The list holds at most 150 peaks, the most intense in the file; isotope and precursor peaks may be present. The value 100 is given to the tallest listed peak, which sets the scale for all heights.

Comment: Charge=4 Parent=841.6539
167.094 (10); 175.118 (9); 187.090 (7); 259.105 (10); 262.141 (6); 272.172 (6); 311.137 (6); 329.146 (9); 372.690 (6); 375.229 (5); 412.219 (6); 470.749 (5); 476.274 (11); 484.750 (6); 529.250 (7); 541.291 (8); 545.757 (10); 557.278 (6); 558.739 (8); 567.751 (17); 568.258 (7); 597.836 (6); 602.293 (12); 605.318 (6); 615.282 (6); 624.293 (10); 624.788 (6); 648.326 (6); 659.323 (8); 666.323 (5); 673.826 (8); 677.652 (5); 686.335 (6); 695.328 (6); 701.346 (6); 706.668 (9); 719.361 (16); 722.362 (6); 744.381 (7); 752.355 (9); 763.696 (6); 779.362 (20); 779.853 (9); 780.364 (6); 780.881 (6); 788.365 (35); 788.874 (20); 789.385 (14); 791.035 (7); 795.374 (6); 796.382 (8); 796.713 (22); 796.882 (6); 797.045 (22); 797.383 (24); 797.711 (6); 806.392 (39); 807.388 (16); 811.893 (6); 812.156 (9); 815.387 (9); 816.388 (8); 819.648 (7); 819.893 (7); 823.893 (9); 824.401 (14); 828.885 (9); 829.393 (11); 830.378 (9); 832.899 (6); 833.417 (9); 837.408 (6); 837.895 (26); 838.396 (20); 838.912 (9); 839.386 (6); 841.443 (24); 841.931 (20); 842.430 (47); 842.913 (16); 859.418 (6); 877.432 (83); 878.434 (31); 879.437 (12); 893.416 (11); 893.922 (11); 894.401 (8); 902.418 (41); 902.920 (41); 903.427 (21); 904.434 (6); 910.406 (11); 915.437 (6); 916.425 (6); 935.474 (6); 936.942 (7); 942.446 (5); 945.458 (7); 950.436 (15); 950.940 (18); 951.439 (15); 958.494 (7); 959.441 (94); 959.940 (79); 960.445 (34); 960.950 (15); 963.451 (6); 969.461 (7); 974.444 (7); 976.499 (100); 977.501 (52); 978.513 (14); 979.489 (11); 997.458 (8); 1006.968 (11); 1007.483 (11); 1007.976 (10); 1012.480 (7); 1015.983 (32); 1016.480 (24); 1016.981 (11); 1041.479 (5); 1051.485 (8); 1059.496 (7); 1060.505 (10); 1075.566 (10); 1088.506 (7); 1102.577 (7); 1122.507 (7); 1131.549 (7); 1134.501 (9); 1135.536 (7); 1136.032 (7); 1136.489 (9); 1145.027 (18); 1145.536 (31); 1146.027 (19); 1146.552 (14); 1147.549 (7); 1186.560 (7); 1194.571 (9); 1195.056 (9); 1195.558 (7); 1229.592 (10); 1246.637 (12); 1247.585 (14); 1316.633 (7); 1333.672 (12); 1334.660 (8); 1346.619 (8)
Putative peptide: EAAGISHEDSHIVNDVENISGNVVASNETLDK [99%]
Chemical formula: C139H223N41O56
Mass error: +0.1 ppm
Matched intensity: 67%
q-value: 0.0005
Order not fixed by the main ion series: E1-G4, I5-H7, S10-H11, N14-D15, G21-N22, D31-K32
Annotated peaks: y9 (976.499) | b18^2 (959.441) | y8 (877.432) | b18^2+i (959.940) | y9+i (977.501) | b17^2 (902.418) | b17^2+i (902.920) | y7 (806.392) | b15^2 (788.365) | b18^2+2i (960.445) | b19^2 (1015.983) | y8+i (878.434) | b22^2+i (1145.536) | b16^2 (837.895) | b19^2+i (1016.480) | b23^3+2i (797.383) | b23^3+i (797.045) | b23^3 (796.713) | b17^2+2i (903.427) | b15-H2O^2 (779.362) | b16^2+i (838.396) | b22^2 (1145.027) | b18-H2O^2+i (950.940) | b11^2 (567.751) | y6 (719.361) | b18^2+3i (960.950) | b18-H2O^2+2i (951.439) | b18-H2O^2 (950.436) | y9+2i (978.513) | b12 (1247.585) | y13 (1333.672) | y8+2i (879.437) | y12 (1246.637) | b19-NH3^2 (1007.483) | y4 (476.274) | b17-H2O^2 (893.416) | b19-H2O^2 (1006.968) | b16-NH3^2 (829.393) | b9 (910.406) | b19^2+2i (1016.981) | b17-H2O^2+i (893.922) | b12^2 (624.293) | y10 (1075.566) | int(SGN) (259.105) | y12-NH3 (1229.592) | b19-NH3^2+i (1007.976) | b20^3 (706.668) | b23^2 (1194.571) | b4 (329.146) | b16-H2O^2 (828.885) | b15-NH3^2 (779.853) | b11 (1134.501) | b13 (1346.619) | b11-H2O^2 (558.739) | b13^2 (673.826) | y9-H2O (958.494) | y28^3 (1012.480) | b20^2 (1059.496) | y13-NH3 (1316.633) | b11^2+i (568.258) | y8-H2O (859.418) | y2 (262.141) | b22^3 (763.696) | b4-H2O (311.137) | b28^3 (963.451) | b12-H2O^2 (615.282) | b7-H2O (648.326) | precursor-NH3^4 (837.408) | b23^3+3i (797.711) | y6-H2O (701.346) | b8 (795.374) | y5 (605.318) | b7 (666.323) | y3 (375.229) | b19^3 (677.652)

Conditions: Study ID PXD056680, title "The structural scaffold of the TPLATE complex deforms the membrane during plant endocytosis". The analysed material came from Arabidopsis thaliana. Proteins were digested with trypsin.